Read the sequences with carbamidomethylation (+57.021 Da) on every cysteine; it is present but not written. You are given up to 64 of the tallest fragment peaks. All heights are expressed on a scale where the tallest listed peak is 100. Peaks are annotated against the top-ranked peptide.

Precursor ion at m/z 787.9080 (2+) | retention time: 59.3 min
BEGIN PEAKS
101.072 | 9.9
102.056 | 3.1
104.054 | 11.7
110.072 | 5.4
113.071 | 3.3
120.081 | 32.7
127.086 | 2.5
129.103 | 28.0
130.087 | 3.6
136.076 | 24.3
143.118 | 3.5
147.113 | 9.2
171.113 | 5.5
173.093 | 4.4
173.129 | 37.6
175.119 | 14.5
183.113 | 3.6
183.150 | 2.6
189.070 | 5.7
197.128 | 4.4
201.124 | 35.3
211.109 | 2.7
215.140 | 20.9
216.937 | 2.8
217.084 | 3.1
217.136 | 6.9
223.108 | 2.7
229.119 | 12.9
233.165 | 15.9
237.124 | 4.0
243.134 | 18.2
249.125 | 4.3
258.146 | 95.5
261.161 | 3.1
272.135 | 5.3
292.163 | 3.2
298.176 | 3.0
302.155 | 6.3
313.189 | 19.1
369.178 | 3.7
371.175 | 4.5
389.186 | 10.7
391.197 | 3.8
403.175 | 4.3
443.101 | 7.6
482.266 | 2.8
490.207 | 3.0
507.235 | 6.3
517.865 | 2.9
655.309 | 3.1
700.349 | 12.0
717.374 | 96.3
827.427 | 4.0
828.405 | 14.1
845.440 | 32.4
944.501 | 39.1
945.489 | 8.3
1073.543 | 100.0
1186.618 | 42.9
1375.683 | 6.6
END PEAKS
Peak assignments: y9 at 1073.543 | y6 at 717.374 | b3 at 258.146 | y10 at 1186.618 | y8 at 944.501 | a2 at 173.129 | b2 at 201.124 | y7 at 845.440 | internal IE-CO at 215.140 | internal IE at 243.134 | y1 at 175.119 | y7-NH3 at 828.405 | internal EV at 229.119 | y6-NH3 at 700.349 | Imm-M at 104.054 | b4 at 389.186 | Imm-Q at 101.072 | y4 at 507.235 | internal LGM at 302.155 | internal GM at 189.070 | internal LG at 171.113 | y2-NH3 at 272.135 | b4-H2O at 371.175 | y3-NH3 at 403.175 | y7-H2O at 827.427 | b2-H2O at 183.113 | internal LG-CO at 143.118 | Imm-E at 102.056 | y4-NH3 at 490.207 | internal PLS at 298.176 | internal EV-H2O at 211.109
Peptide matches:
- SLGMIEVQPLSMNR, 99%
PTMs: none
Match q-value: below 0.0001

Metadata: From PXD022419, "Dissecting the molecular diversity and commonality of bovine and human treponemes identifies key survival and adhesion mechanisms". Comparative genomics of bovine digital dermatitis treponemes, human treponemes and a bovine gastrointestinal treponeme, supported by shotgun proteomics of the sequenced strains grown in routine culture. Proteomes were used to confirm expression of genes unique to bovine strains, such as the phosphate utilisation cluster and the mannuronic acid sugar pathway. Conditions of this sample: material: cell pellet. Cleavage enzyme: trypsin. Mass spectrometer used: Q Exactive.